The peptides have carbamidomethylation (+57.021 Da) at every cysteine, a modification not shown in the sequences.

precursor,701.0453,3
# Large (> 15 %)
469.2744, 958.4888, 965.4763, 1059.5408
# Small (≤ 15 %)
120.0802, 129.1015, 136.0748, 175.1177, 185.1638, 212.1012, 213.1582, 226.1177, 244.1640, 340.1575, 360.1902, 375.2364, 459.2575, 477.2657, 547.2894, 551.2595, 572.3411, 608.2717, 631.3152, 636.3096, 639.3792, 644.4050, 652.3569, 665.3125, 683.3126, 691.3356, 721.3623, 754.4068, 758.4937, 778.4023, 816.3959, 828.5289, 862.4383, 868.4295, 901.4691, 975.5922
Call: LVYTILPNQTGFDGLPQPK 0.99
Modified residues: none
Chemical formula: C98H153N23O28
Monoisotopic mass: 2100.1255 Da
Bonds covered: 9 of 18
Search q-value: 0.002
Source protein: Large ribosomal subunit protein uL5 C-terminal domain-containing protein (PPAR00522_LOCUS4088, A0A7S0UNN3)
Interpreted peaks: {"958.4888": "y9", "1059.5408": "y10", "469.2744": "y4", "639.3792": "y6", "754.4068": "y7", "901.4691": "y8", "244.1640": "y2", "459.2575": "b4-H2O", "129.1015": "y1-H2O", "185.1638": "a2", "213.1582": "b2", "340.1575": "internal PNQ", "120.0802": "imm(F)", "477.2657": "b4", "136.0748": "imm(Y)", "572.3411": "b5-H2O", "226.1177": "internal PQ", "212.1012": "internal PN", "691.3356": "y13-NH3^2"}

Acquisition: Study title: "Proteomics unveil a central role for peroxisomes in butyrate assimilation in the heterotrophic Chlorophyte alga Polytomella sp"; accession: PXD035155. This one is from Polytomella sp. SAG 198.80. The sample: strain: SAG 198.80; material: cells; medium: HAP medium with acetate (1 gC/L); time: exponential growth phase. Enzyme: trypsin. Instrument = Q Exactive HF.